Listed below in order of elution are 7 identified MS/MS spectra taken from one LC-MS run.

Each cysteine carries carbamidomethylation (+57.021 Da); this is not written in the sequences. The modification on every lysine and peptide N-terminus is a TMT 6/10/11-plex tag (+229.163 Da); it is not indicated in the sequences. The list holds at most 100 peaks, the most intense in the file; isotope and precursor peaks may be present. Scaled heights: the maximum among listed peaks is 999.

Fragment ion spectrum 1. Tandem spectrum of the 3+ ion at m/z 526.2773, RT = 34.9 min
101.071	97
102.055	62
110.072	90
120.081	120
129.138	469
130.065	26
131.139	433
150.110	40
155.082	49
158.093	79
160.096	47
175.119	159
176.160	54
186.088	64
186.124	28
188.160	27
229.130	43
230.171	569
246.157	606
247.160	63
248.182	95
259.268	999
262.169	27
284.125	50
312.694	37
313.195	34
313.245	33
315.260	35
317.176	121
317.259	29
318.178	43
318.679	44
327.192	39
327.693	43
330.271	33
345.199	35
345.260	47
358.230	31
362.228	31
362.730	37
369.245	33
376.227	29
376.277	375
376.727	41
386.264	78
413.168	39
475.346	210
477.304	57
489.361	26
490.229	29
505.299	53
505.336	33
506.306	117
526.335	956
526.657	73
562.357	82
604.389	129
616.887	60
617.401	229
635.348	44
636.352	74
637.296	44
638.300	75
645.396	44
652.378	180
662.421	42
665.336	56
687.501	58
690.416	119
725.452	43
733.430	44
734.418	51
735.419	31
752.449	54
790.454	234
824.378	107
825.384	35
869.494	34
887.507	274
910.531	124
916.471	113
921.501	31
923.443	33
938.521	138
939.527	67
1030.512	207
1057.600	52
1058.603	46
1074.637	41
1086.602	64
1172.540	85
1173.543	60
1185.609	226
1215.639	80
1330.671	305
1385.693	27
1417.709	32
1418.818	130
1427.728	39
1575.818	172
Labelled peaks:
175.119	y1
246.157	y2
490.229	y4
637.296	y5
262.169	b2(2+)
652.378	b3
376.227	b4(2+)
158.093	y1-NH3
229.130	y2-NH3
506.306	b2-NH3
635.348	b3-NH3
733.430	b4-H2O
734.418	b4-NH3
102.055	imm E
110.072	imm H
120.081	imm F
230.171	tag ion
129.138	reporter
131.139	reporter
247.160	y2+i
376.727	b4(2+)+i
636.352	b3-NH3+i
638.300	y5+i
735.419	b4-NH3+i
Assignment: RHEVWFEDAR via the M+3 peak
Confidence: high
Molecular formula: C68[13C]4H105N20[15N]O19
Explained intensity: 31%
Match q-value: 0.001
Residues whose order the peaks leave open: R1-H2, E7-D8

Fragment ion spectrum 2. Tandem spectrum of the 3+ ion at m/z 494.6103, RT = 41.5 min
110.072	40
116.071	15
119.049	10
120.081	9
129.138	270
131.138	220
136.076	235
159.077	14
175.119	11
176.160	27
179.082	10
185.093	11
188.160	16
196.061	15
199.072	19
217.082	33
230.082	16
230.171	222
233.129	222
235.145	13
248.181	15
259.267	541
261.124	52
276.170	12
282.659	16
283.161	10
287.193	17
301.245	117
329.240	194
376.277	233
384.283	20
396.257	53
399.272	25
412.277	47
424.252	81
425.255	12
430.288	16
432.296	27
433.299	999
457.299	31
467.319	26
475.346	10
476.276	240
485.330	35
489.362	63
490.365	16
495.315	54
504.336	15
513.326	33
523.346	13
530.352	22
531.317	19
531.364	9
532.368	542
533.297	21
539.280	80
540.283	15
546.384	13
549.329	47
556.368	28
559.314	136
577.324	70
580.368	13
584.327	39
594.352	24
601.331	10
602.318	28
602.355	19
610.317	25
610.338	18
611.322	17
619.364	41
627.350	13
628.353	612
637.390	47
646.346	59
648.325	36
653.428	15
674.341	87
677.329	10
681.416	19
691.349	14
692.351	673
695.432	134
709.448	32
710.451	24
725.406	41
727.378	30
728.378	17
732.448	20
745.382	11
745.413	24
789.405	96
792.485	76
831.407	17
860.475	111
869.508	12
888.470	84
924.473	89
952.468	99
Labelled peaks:
376.277	y1
489.362	y2
709.448	y4
287.193	b1
424.252	b2
539.280	b3
610.317	b4
396.257	a2
110.072	imm H
136.076	imm Y
230.171	tag ion
129.138	reporter
131.138	reporter
425.255	b2+i
490.365	y2+i
540.283	b3+i
611.322	b4+i
710.451	y4+i
Assignment: GHN[Deamidated]AYGYLK
Confidence: fairly high
Molecular formula: C63[13C]8H106N14[15N]2O18
Explained intensity: 20%
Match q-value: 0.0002
Species: Bacillus subtilis
Residues whose order the peaks leave open: G6-Y7

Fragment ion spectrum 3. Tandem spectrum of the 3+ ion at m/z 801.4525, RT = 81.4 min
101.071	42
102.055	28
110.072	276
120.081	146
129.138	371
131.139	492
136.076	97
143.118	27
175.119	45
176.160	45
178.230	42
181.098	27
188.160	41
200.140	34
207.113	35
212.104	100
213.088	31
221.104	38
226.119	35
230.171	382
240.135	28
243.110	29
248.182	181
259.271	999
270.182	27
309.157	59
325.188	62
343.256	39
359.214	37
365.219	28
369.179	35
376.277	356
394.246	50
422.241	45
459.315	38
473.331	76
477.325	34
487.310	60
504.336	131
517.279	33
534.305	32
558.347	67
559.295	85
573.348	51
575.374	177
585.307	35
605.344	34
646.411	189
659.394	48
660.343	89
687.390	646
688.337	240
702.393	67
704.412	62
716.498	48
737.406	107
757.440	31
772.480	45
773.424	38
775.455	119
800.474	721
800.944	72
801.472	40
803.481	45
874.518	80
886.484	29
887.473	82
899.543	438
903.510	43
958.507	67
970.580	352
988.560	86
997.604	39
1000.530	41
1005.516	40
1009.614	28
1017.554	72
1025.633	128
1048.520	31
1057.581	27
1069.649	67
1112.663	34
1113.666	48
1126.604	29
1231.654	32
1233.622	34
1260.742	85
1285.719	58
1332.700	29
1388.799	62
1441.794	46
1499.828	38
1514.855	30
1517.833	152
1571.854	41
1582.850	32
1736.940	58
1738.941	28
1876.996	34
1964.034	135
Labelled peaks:
376.277	y1
504.336	y2
575.374	y3
646.411	y4
775.455	y5
903.510	y6
1017.554	y7
1231.654	y9
1332.700	y10
343.256	b1
487.310	b3
558.347	b4
687.390	b5
899.543	b7
970.580	b8
1069.649	b9
1285.719	b11
757.440	y5-H2O
886.484	y6-NH3
1000.530	y7-NH3
459.315	a3
659.394	a5
270.182	int. VAV
101.071	imm Q
102.055	imm E
230.171	tag ion
129.138	reporter
131.139	reporter
Assignment: LSGAEIVAVTDVNQEAAQK via the M+1 peak
Confidence: high
Molecular formula: C98[13C]8H179N25[15N]2O35
Explained intensity: 42%
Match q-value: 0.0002
Species: Bacillus subtilis
Residues whose order the peaks leave open: S2-G3, I6-V7

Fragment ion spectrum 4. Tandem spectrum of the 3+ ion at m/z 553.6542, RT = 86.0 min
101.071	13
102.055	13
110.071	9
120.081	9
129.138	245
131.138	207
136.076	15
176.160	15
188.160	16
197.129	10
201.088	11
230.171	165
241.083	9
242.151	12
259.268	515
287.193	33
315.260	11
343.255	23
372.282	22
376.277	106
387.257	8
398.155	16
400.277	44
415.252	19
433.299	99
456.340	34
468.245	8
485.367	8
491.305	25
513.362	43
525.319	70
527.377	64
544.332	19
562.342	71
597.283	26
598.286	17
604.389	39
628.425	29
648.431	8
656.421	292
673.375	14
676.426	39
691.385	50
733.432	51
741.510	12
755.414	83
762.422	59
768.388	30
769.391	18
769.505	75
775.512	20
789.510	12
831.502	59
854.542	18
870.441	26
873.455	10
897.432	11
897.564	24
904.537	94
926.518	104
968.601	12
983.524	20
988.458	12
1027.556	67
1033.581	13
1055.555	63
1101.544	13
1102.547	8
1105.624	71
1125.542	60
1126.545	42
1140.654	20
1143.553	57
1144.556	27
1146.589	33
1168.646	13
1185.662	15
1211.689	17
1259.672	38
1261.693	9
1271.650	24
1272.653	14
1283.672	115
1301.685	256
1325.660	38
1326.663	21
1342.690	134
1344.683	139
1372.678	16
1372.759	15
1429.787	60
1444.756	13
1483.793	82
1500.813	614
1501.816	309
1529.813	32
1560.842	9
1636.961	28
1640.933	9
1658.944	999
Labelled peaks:
376.277	y1
491.305	y2
604.389	y3
755.414	y4
870.441	y5
983.524	y6
1146.589	y7
1259.672	y8
1372.759	y9
287.193	b1
400.277	b2
513.362	b3
676.426	b4
789.510	b5
904.537	b6
1055.555	b7
1168.646	b8
1283.672	b9
372.282	a2
485.367	a3
648.431	a4
1140.654	a8
1658.944	parent
136.076	imm Y
230.171	tag ion
129.138	reporter
131.138	reporter
Assignment: GIIYIDEIDK with a sodium ion in place of a proton (+21.982 Da); the site is not settled
Confidence: fairly high
Species: Bacillus subtilis

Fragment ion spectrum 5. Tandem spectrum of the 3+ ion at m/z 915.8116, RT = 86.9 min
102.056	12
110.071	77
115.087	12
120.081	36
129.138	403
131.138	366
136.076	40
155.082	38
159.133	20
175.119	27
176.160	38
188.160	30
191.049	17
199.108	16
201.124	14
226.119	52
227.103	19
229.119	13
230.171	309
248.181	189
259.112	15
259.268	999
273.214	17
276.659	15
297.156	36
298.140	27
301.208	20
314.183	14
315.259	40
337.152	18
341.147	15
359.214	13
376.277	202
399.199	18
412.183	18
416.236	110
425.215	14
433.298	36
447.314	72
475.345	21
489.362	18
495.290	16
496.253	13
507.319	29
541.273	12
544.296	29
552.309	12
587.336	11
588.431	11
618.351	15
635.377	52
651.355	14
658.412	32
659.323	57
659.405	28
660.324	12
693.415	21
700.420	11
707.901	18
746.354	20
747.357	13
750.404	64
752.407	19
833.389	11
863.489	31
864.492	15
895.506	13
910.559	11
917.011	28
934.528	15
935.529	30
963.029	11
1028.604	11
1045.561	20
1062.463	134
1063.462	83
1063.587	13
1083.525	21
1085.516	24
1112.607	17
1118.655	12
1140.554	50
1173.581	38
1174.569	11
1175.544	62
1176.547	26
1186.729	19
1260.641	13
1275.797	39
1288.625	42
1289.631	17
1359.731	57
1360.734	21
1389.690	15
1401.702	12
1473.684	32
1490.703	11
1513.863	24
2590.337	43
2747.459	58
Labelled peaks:
376.277	y1
507.319	y2
635.377	y3
750.404	y4
863.489	y5
934.528	y6
301.208	b1
416.236	b2
544.296	b3
659.323	b4
746.354	b5
833.389	b6
1062.463	b8
1175.544	b9
1288.625	b10
618.351	y3-NH3
1045.561	y7-NH3
273.214	a1
226.119	int. PGA
297.156	int. PGAA
425.215	int. PGAAQ
496.253	int. PGAAQA
230.171	tag ion
129.138	reporter
131.138	reporter
660.324	b4+i
747.357	b5+i
864.492	y5+i
1063.462	b8+i
1176.547	b9+i
1289.631	b10+i
Assignment: AN[Deamidated]QN[Deamidated]SSNDLLVPGAAQAIDQMK
Confidence: high
Molecular formula: C110[13C]8H195N29[15N]2O41S
Explained intensity: 45%
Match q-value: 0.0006
Species: Bacillus subtilis
Residues whose order the peaks leave open: N7-D8, V11-Q16

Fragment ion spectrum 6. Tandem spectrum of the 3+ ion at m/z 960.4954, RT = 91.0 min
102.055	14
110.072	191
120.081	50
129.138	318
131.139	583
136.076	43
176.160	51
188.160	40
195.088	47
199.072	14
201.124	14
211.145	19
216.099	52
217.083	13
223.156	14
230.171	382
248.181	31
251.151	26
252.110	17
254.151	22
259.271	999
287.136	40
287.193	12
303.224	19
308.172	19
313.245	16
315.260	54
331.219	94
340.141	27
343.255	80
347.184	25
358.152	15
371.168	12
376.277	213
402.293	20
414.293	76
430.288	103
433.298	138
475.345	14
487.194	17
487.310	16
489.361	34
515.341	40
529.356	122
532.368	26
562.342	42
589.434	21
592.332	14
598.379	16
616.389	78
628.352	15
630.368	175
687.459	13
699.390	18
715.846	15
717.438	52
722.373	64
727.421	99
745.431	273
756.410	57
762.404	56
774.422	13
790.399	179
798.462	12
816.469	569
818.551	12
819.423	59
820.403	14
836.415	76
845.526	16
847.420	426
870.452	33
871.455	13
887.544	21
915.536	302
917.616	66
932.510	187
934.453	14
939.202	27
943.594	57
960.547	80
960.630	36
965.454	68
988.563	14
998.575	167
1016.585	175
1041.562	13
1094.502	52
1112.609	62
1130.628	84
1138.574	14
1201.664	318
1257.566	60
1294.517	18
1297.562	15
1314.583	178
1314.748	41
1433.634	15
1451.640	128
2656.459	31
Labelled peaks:
376.277	y1
433.298	y2
562.342	y3
722.373	y4
836.415	y5
965.454	y6
1094.502	y7
1257.566	y8
1314.583	y9
1451.640	y10
331.219	b1
430.288	b2
529.356	b3
616.389	b4
745.431	b5
816.469	b6
915.536	b7
1016.585	b8
1130.628	b9
1201.664	b10
1314.748	b11
1297.562	y9-NH3
1433.634	y10-H2O
598.379	b4-H2O
727.421	b5-H2O
798.462	b6-H2O
998.575	b8-H2O
1112.609	b9-H2O
303.224	a1
402.293	a2
717.438	a5
887.544	a7
195.088	int. HG
199.072	int. SE-H2O
201.124	int. VT
216.099	int. TN
217.083	int. SE
223.156	int. IH-CO
251.151	int. IH
287.136	int. TNA
308.172	int. IHG
358.152	int. HGY
487.194	int. HGYE
102.055	imm E
110.072	imm H
136.076	imm Y
230.171	tag ion
129.138	reporter
131.139	reporter
Assignment: TVVSEAVTNAIIHGYEENCEGK via the M+1 peak
Confidence: high
Molecular formula: C118[13C]8H202N30[15N]2O42S
Explained intensity: 62%
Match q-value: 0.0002
Species: Bacillus subtilis
Residues whose order the peaks leave open: none

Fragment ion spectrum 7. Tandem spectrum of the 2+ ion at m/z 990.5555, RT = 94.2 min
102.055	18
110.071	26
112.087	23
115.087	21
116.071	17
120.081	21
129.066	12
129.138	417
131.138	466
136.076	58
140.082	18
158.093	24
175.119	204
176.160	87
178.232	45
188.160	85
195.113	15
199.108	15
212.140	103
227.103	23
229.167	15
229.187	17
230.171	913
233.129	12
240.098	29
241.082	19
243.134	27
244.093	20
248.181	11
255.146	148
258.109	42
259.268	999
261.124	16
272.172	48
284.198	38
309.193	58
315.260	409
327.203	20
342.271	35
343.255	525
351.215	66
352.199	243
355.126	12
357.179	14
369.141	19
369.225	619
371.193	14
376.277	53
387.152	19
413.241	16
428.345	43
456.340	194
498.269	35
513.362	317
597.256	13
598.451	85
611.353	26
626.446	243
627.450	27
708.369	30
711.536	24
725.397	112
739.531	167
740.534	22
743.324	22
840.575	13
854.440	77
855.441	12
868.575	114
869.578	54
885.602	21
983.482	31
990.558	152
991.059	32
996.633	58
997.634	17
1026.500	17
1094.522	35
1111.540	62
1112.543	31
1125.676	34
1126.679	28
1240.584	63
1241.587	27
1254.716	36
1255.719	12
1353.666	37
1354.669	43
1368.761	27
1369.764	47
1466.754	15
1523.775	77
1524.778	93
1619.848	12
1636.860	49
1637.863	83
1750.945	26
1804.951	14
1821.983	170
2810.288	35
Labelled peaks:
175.119	y1
272.172	y2
369.225	y3
498.269	y4
611.353	y5
725.397	y6
854.440	y7
983.482	y8
1111.540	y9
1240.584	y10
1353.666	y11
1466.754	y12
1523.775	y13
1636.860	y14
343.255	b1
456.340	b2
513.362	b3
626.446	b4
739.531	b5
868.575	b6
996.633	b7
1125.676	b8
1254.716	b9
1368.761	b10
158.093	y1-NH3
255.146	y2-NH3
351.215	y3-H2O
352.199	y3-NH3
708.369	y6-NH3
1094.522	y9-NH3
315.260	a1
428.345	a2
598.451	a4
711.536	a5
840.575	a6
195.113	int. PP
199.108	int. EP-CO
227.103	int. EP
240.098	int. EQ-H2O
243.134	int. LE
244.093	int. EN
258.109	int. EQ
284.198	int. IGL
357.179	int. ENI
369.141	int. EQE-H2O
371.193	int. LEQ
387.152	int. EQE
413.241	int. GLLE
102.055	imm E
112.087	imm R-NH3
230.171	tag ion
129.138	reporter
131.138	reporter
627.450	b4+i
740.534	b5+i
855.441	y7+i
869.578	b6+i
997.634	b7+i
1112.543	y9+i
1126.679	b8+i
1241.587	y10+i
1255.719	b9+i
1354.669	y11+i
1369.764	b10+i
1524.778	y13+i
1637.863	y14+i
Assignment: IIGLLEQEENIEPPR via the M+1 peak
Confidence: high
Molecular formula: C85[13C]4H148N21[15N]O28
Explained intensity: 75%
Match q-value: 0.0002
Species: Bacillus subtilis
Residues whose order the peaks leave open: none

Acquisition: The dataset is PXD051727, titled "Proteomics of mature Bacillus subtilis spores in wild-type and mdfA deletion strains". The sample material stems from Bacillus subtilis PY79. The sample: strain: PY79; material: mature spores; extract: high pH reversed-phase peptide fraction; fraction: 3. Digest: trypsin. Instrument | Orbitrap Fusion.